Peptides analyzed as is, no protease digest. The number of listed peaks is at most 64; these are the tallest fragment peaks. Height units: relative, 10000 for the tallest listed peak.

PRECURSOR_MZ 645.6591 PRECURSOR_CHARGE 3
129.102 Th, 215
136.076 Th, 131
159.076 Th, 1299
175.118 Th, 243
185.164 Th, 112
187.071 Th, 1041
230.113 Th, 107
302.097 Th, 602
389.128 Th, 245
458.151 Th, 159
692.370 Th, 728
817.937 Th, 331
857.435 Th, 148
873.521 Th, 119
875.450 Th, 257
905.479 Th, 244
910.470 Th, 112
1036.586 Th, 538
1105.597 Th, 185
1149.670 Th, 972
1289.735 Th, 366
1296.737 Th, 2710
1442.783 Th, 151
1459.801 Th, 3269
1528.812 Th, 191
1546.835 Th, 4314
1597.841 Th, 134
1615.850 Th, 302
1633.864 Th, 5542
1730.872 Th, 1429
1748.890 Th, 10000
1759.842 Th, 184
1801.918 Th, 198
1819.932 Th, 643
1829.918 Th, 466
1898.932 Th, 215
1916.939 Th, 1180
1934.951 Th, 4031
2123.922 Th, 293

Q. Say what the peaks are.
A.
immonium Y	136.076
a2	159.076
y1	175.118
b2	187.071
b3	302.097
b4	389.128
b5-H2O	458.151
y7	873.521
y15++	910.470
y8	1036.586
y9	1149.670
y10	1296.737
y11-NH3	1442.783
y11	1459.801
y12-H2O	1528.812
y12	1546.835
y13-H2O	1615.850
y13	1633.864
y14-H2O	1730.872
y14	1748.890
y15-H2O	1801.918
y15	1819.932
precursor	1934.951

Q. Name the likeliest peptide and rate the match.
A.
* DADSSYFLYSKLRVDR 99%

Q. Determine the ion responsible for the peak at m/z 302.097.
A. At m/z 302.097 the ion is b3, which denotes the first 3 residues (DAD), charge 1+.

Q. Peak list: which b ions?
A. b2, b3 and b4.

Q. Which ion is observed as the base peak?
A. m/z 1748.890 is labelled y14, which refers to the last 14 residues (DSSYFLYSKLRVDR), charge 1+.